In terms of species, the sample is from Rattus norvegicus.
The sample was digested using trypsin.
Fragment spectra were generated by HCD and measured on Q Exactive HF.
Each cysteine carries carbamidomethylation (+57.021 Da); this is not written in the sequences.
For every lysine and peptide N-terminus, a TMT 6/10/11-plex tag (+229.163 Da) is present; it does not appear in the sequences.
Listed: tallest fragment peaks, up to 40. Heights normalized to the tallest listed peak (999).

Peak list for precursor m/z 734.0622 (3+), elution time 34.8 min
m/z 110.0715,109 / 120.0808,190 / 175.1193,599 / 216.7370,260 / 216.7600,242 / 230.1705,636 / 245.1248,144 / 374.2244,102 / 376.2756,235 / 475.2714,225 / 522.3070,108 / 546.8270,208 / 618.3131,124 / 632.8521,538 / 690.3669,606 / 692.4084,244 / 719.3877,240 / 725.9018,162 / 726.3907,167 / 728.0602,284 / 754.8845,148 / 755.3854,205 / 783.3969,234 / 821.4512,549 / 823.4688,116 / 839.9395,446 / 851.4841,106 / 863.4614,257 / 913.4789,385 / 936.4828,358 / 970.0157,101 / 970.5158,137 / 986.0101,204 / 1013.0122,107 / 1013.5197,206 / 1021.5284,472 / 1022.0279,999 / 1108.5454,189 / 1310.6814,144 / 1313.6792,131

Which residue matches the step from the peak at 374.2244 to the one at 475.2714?
The residue mass of threonine (T) is 101.0477, which matches the gap of 101.0470.

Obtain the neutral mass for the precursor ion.
The neutral mass is 2199.165 Da, from (m/z − 1.00728) × 3.

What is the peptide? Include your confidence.
GSTPYKGDDEGIFISR (prob. 0.99)

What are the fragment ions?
{"230.17": "cleaved tag", "690.37": "b9 2+", "175.12": "y1", "821.45": "y7", "632.85": "b8 2+", "839.94": "b12 2+", "913.48": "b13 2+", "936.48": "y8", "728.06": "prec-H2O 3+", "863.46": "y13 2+", "692.41": "y6", "783.40": "b11 2+", "475.27": "b3", "546.83": "b6 2+", "1013.52": "b15 2+", "755.39": "b10 2+ iso1", "120.08": "imm(F)", "1108.55": "y10", "754.88": "b10 2+", "245.12": "y2-NH3", "970.52": "b14 2+ iso1", "522.31": "y4", "374.22": "b2", "970.02": "b14 2+"}

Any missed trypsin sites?
The sequence shows 1: after K6.

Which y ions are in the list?
y1, y4, y6, y7, y8, y10 and y13.